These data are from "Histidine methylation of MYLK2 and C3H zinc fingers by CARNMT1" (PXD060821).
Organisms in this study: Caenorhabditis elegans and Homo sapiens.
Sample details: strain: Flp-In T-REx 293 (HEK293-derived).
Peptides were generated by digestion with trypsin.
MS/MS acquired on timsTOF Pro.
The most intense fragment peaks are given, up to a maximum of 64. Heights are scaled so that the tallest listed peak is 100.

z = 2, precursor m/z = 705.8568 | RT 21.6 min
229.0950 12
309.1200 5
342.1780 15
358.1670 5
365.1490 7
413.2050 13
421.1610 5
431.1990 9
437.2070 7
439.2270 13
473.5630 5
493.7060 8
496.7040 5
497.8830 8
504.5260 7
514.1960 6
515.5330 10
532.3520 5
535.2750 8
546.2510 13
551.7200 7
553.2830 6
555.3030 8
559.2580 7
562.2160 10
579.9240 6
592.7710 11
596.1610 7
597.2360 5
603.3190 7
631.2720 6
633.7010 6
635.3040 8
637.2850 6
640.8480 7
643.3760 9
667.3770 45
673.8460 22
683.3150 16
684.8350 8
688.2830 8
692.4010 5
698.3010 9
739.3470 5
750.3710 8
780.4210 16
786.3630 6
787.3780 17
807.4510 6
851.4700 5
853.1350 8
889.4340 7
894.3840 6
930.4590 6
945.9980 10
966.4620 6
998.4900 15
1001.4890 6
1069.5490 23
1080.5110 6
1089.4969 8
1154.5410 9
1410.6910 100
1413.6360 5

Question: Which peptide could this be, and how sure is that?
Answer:
* NNIAM(ox)ALEVTYR [0.99]

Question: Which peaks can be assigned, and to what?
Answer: {"229.10": "b2", "342.18": "b3", "439.23": "y3", "535.28": "y9++", "780.42": "y6", "851.47": "y7", "998.49": "y8", "1069.55": "y9"}

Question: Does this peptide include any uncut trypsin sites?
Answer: There are none.

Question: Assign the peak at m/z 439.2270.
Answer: The ion y3 accounts for m/z 439.2270: the last 3 residues (TYR), charge 1+.